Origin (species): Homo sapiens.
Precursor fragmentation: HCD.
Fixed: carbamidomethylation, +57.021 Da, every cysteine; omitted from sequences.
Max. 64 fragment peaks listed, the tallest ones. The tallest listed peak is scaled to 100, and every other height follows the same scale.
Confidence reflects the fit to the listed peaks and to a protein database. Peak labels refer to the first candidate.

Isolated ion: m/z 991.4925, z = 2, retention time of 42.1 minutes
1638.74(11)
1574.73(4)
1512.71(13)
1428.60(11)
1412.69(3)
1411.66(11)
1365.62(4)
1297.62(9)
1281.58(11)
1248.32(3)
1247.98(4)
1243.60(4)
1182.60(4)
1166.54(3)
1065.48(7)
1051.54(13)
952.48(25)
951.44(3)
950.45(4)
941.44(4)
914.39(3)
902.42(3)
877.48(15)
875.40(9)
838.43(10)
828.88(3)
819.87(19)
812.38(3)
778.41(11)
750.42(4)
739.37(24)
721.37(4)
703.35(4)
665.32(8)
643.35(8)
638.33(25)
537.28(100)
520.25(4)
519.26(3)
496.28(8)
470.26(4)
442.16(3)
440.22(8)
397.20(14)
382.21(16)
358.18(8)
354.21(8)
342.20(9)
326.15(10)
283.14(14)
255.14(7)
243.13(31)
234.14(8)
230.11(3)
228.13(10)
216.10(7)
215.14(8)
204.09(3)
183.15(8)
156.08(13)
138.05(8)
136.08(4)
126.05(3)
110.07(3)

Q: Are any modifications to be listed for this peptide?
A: No modification to report.

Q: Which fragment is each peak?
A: imm. H at 110.07 | y1 at 156.08 | a2 at 215.14 | internal TN at 216.10 | internal VQ at 228.13 | internal QT at 230.11 | b2 at 243.13 | y2 at 255.14 | internal PGQ at 283.14 | b3 at 342.20 | internal PGQV at 382.21 | y4 at 440.22 | b4 at 470.26 | y5-NH3 at 520.25 | y5 at 537.28 | y6 at 638.33 | y7-H2O at 721.37 | y7 at 739.37 | y15-NH3^2 at 812.38 | b8-NH3 at 914.39 | y9 at 952.48 | y10 at 1051.54 | y11 at 1182.60 | b11 at 1243.60 | y12 at 1297.62 | y13 at 1411.66 | y14 at 1512.71

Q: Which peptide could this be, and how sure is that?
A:
1) IEVQTNDMVNVTTPGQVH [high]

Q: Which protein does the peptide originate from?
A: Paired amphipathic helix protein Sin3a (SIN3A, Q96ST3), residues 192 to 209.